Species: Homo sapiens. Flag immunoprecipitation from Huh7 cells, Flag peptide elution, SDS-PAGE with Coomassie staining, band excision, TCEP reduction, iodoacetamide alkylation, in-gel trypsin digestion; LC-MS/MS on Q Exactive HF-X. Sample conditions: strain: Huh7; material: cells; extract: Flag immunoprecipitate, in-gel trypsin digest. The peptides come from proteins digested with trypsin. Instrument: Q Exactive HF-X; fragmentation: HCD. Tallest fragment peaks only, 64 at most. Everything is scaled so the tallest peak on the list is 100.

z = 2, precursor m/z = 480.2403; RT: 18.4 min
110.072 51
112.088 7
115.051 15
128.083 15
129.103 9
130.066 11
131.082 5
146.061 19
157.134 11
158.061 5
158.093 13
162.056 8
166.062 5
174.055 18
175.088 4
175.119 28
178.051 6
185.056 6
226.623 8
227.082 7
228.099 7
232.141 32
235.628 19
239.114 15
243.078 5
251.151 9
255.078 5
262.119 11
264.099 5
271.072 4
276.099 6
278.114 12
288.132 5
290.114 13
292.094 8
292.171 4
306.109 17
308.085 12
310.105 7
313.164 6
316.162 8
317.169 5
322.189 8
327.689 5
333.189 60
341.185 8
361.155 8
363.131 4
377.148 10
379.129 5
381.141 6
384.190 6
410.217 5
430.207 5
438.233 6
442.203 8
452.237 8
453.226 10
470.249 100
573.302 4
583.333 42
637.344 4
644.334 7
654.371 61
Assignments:
m/z 110.072: Imm-H
m/z 112.088: Imm-R-NH3
m/z 158.093: y1-NH3+
m/z 175.119: y1+
m/z 226.623: y4-H2O++
m/z 232.141: y2+
m/z 235.628: y4++
m/z 239.114: int HT
m/z 251.151: int IH
m/z 262.119: int W[Dioxidation]A-CO
m/z 278.114: a2+
m/z 290.114: int W[Dioxidation]A
m/z 292.171: y5++
m/z 306.109: b2+
m/z 316.162: y3-NH3+
m/z 322.189: int AIH
m/z 327.689: y6++
m/z 333.189: y3+
m/z 377.148: b3+
m/z 452.237: y4-H2O+
m/z 453.226: y4-NH3+
m/z 470.249: y4+
m/z 583.333: y5+
m/z 637.344: y6-NH3+
m/z 654.371: y6+
Best hit: SW[Dioxidation]AIHTGR
Probability correct: 90%
Close rivals: n/a
Modified residues: dioxidation on W2 | Monoisotopic mass: 958.4621 Da | Protein's organism: Homo sapiens | Stretches of unproven order: S1-W2